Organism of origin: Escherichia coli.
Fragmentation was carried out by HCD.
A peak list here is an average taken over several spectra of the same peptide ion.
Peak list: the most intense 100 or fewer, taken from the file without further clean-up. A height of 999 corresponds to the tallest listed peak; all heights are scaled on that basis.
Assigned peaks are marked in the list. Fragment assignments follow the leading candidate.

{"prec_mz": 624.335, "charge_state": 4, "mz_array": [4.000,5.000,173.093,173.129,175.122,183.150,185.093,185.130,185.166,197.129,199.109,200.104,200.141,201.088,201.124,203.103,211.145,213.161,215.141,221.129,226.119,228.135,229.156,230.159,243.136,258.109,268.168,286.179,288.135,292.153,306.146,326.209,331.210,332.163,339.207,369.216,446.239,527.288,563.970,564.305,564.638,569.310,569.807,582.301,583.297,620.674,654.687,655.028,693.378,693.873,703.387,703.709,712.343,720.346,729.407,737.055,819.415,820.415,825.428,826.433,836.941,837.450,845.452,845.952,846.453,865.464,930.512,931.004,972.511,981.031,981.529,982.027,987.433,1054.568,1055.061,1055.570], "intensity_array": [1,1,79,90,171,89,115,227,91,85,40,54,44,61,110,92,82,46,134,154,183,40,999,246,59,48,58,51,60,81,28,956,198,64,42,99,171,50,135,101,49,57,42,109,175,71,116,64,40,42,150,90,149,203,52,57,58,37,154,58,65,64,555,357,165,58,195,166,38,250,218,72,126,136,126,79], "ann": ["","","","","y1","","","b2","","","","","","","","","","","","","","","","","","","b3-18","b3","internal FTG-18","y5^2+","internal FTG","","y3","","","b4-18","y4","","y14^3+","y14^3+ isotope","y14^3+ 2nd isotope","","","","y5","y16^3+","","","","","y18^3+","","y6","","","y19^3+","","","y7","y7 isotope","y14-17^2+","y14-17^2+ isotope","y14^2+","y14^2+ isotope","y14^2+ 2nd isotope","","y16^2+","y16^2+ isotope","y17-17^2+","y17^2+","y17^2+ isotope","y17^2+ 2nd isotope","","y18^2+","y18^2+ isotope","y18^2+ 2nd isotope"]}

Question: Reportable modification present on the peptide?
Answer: Yep: deamidation on N19.

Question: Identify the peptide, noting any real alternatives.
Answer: ALTTFTGLPHRFEVVLEHN[+0.9840]GVR (99%)

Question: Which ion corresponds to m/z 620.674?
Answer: mz=620.674; ion=y16^3+; description=the last 16 residues (GLPHRFEVVLEHNGVR), charge 3+

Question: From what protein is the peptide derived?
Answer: UDP-N-acetylmuramoylalanine--D-glutamate ligase (murD, P14900), residues 293 to 314.